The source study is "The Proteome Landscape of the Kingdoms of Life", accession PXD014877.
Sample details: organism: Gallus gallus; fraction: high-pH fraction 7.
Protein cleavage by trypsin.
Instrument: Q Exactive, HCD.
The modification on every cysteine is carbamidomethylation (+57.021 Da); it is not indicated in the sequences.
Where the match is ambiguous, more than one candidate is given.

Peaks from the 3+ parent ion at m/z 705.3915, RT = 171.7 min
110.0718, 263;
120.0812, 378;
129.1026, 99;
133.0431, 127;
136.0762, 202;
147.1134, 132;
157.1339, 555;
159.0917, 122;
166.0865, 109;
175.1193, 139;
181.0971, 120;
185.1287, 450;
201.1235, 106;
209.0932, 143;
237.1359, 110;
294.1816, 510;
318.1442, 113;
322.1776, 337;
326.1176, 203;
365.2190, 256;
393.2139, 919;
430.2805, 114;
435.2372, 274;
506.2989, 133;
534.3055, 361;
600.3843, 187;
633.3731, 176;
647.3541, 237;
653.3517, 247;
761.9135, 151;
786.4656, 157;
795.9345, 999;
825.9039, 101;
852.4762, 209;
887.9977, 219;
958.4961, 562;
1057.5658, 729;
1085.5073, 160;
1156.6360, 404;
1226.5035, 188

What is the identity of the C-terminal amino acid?
Arginine, R.

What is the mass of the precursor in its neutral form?
2113.153 Da, which is the difference m/z − 1.00728 multiplied by 3.

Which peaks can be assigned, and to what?
175.1193 [y1], 430.2805 [y4], 600.3843 [y6], 958.4961 [y10], 1057.5658 [y11], 1156.6360 [y12], 647.3541 [y13^2], 795.9345 [y16^2], 852.4762 [y17^2], 887.9977 [y18^2], 209.0932 [b2-H2O], 322.1776 [b3-H2O], 393.2139 [b4-H2O], 506.2989 [b5-H2O], 157.1339 [int(IA-CO)], 185.1287 [int(IA)], 201.1235 [int(SL)], 237.1359 [int(HV)], 435.2372 [int(PSLH)], 534.3055 [int(PSLHV)], 633.3731 [int(PSLHVV)], 110.0718 [immonium H]

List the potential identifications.
1) EPIALPSLHVVGDADAVIAAR (very high)

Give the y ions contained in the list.
y1, y4, y6, y10, y11, y12, y13, y16, y17 and y18.

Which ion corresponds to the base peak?
For m/z 795.9345, the assignment is y16^2: the last 16 residues (PSLHVVGDADAVIAAR), charge 2+.